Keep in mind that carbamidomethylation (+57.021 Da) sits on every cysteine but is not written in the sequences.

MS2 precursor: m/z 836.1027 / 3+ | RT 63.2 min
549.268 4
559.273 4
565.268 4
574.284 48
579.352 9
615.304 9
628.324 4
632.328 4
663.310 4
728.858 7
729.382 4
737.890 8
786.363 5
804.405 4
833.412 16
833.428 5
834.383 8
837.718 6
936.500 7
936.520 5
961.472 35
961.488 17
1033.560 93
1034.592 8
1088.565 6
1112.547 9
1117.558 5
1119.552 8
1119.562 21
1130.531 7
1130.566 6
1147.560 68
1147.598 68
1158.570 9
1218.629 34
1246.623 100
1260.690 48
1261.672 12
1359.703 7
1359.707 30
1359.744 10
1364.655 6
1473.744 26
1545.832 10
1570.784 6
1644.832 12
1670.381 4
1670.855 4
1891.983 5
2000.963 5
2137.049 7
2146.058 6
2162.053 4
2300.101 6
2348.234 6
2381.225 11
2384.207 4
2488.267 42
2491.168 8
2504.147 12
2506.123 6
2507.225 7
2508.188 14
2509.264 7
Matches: {"SAFDKNGIQWVINPLDEFALTK": "very high"}
Modifications: none
Calculated monoisotopic mass: 2505.2904 Da
Backbone bonds with an ion: 12 of 21
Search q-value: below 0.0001
Protein match: Electron transfer flavoprotein subunit beta (D1631_11605, A0A3M7TG19)
Taxon: Chryseobacterium nematophagum
Precursor neutral mass: 2505.286 Da
Order taken from the database: S1-A2, F3-K5, G7-I8, L15-E17, F18-A19, L20-K22
Assignments: 549.27 = b5, 565.27 = b10-H2O 2+, 574.28 = b10 2+, 579.35 = y5, 615.30 = b11-NH3 2+, 663.31 = b6, 728.86 = b13-NH3 2+, 833.41 = b8, 936.50 = y8, 961.47 = b9, 1033.56 = y9, 1119.56 = a10, 1130.53 = b10-NH3, 1130.57 = y10-NH3, 1147.56 = b10, 1147.60 = y10, 1218.63 = a11, 1246.62 = b11, 1260.69 = y11, 1359.71 = b12, 1359.74 = y12, 1473.74 = b13, 1545.83 = y13, 1570.78 = b14, 2146.06 = b19, 2348.23 = y20

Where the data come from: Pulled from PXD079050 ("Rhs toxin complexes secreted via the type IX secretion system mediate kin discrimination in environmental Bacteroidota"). The specimen is from Chryseobacterium nematophagum. Protease: trypsin. The mass spectrometer used for acquisition was timsTOF HT.